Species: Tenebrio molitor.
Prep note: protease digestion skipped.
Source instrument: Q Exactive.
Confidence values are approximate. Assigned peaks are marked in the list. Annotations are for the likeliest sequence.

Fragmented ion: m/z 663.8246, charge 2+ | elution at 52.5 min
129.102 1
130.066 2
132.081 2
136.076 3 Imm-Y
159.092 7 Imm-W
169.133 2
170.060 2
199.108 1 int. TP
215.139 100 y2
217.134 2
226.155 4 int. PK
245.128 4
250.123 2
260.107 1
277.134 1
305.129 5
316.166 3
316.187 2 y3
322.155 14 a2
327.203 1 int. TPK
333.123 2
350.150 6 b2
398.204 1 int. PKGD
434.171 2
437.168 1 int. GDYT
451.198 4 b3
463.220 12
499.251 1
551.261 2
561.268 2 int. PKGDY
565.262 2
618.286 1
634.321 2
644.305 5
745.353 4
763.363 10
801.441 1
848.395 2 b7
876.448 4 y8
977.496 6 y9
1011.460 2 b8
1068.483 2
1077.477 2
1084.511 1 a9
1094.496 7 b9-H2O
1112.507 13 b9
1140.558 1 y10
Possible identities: {"WYTPKGDYTPV": 0.99}
Modified residues: none
Elemental formula: C64H87N13O18
Calculated mass: 1325.6292 Da
Precursor error: +4.1 ppm
Matched intensity: 71%
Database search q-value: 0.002
Protein's organism: Tenebrio molitor
Neutral mass: 1325.635 Da